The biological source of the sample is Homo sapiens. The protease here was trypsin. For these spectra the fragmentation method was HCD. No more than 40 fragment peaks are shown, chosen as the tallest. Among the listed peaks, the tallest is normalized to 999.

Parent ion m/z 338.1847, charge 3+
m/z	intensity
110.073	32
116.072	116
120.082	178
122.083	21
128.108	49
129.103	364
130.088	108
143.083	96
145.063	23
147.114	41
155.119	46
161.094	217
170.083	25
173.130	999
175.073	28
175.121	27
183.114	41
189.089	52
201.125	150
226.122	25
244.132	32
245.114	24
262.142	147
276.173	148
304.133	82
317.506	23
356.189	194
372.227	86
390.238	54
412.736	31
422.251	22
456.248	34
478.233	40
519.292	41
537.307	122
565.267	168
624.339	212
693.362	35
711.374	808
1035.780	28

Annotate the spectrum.
147.114  y1+
262.142  y2+
390.238  y3+
537.307  y4+
624.339  y5+
711.374  y6+
356.189  y6++
412.736  y7++
456.248  y8++
189.089  b2+
129.103  y1-H2O+
130.088  y1-NH3+
244.132  y2-H2O+
245.114  y2-NH3+
372.227  y3-H2O+
519.292  y4-H2O+
693.362  y6-H2O+
161.094  a2+
173.130  int(SI-CO)
175.073  int(SS)
183.114  int(SI-H2O)
201.125  int(SI)
276.173  int(FK)
478.233  int(SFKD)
120.082  imm F

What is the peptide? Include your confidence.
TSISSFKDK, near certain, 99%

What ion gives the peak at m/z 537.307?
Ion y4+ is the peak at m/z 537.307: the last 4 residues (FKDK), charge 1+.